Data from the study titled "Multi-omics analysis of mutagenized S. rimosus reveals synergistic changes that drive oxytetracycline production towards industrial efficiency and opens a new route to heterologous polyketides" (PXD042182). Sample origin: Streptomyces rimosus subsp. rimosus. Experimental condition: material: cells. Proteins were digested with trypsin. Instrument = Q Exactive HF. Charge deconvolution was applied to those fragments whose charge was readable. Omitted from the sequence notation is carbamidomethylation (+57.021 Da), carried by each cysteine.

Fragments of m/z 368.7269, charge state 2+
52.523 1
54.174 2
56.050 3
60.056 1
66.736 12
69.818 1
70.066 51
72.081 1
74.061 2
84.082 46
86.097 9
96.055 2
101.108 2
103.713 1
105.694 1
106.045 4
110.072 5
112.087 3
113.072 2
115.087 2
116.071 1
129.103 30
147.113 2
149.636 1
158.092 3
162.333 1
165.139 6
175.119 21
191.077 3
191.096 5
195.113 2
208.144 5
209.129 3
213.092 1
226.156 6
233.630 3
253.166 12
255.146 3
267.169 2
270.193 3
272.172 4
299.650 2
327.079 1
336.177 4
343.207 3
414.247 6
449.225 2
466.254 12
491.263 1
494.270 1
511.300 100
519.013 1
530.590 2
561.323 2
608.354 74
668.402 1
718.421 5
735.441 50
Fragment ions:
175.119  y1 +R
272.172  y2 +P
343.207  y3 +A
414.247  y4 +A
511.300  y5 +P
608.354  y6 +P
226.156  b2 +KP
158.092  y1-NH3
255.146  y2-NH3
494.270  y5-NH3
208.144  b2-H2O
209.129  b2-NH3
101.108  a1
195.113  internal PP
70.066  P immonium
84.082  K-NH3 immonium
112.087  R-NH3 immonium
Best hit: KPPAAPR, confident
Chemical formula: C33H57N11O8
Calculated monoisotopic mass: 735.4392 Da
Bond coverage: 6 of 6
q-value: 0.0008
Species: Streptomyces rimosus
Neutral mass: 735.439 Da